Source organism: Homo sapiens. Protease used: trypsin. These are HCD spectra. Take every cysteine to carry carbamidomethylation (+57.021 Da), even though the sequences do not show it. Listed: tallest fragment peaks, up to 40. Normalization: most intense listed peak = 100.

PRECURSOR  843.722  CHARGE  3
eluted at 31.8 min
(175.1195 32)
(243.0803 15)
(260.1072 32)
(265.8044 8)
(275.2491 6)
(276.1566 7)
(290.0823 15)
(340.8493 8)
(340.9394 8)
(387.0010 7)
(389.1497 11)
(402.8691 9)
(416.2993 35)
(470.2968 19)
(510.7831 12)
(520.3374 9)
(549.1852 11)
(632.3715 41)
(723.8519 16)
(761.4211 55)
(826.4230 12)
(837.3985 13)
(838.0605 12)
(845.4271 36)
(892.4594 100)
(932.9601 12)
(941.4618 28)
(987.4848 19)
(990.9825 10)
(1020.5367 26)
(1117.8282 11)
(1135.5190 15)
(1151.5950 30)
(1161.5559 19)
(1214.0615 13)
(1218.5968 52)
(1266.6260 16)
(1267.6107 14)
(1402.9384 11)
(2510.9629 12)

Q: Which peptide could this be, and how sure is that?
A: MQCEVKDEKDDMKMETDIKR
Estimated confidence: 0.99
Also possible: none in contention

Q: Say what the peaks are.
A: 175.1195 y1+; 243.0803 b2-NH3+; 260.1072 b2+; 290.0823 internal CE; 389.1497 internal CEV; 416.2993 y3+; 510.7831 y8++; 549.1852 b4+; 632.3715 y5+; 761.4211 y6+; 838.0605 prec-NH3+++; 892.4594 y7+; 932.9601 y15-NH3++; 941.4618 y15++; 990.9825 y16++; 1020.5367 y8+; 1135.5190 y18++; 1151.5950 y9+; 1266.6260 y10+

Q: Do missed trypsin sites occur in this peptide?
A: 4, on the C-terminal side of K6, K9, K13 and K19.